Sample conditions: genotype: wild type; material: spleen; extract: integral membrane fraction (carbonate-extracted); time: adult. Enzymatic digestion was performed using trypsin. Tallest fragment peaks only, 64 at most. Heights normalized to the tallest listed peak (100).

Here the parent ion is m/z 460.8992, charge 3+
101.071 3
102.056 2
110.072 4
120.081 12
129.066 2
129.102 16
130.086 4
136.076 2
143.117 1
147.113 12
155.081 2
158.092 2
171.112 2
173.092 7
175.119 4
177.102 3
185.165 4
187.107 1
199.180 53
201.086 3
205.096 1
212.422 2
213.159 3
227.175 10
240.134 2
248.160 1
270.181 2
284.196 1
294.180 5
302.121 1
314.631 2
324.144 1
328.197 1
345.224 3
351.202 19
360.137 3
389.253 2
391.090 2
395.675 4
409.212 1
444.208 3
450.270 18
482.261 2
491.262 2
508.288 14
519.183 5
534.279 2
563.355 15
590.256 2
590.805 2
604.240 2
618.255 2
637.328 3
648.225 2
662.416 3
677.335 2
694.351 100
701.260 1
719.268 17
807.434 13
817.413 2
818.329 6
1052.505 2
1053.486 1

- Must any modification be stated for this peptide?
  Yes, it is modified: carbamidomethylation on C5.

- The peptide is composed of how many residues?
  12 residues in total.

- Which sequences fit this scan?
  1. AEKDC(cam)DVLVGFK	0.99

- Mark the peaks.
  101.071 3 unassigned
102.056 2 imm. E
110.072 4 unassigned
120.081 12 imm. F
129.066 2 unassigned
129.102 16 y1-H2O
130.086 4 y1-NH3
136.076 2 unassigned
143.117 1 unassigned
147.113 12 y1
155.081 2 unassigned
158.092 2 unassigned
171.112 2 unassigned
173.092 7 a2
175.119 4 unassigned
177.102 3 unassigned
185.165 4 unassigned
187.107 1 unassigned
199.180 53 unassigned
201.086 3 b2
205.096 1 unassigned
212.422 2 unassigned
213.159 3 unassigned
227.175 10 unassigned
240.134 2 unassigned
248.160 1 unassigned
270.181 2 internal LVG
284.196 1 unassigned
294.180 5 y2
302.121 1 unassigned
314.631 2 unassigned
324.144 1 unassigned
328.197 1 unassigned
345.224 3 unassigned
351.202 19 y3
360.137 3 b6^2+
389.253 2 unassigned
391.090 2 internal DC(cam)D
395.675 4 unassigned
409.212 1 unassigned
444.208 3 b4
450.270 18 y4
482.261 2 unassigned
491.262 2 unassigned
508.288 14 unassigned
519.183 5 internal KDC(cam)D
534.279 2 unassigned
563.355 15 y5
590.256 2 unassigned
590.805 2 y10^2+
604.240 2 b5
618.255 2 unassigned
637.328 3 unassigned
648.225 2 unassigned
662.416 3 unassigned
677.335 2 unassigned
694.351 100 unassigned
701.260 1 b6-H2O
719.268 17 b6
807.434 13 unassigned
817.413 2 unassigned
818.329 6 b7
1052.505 2 y9
1053.486 1 unassigned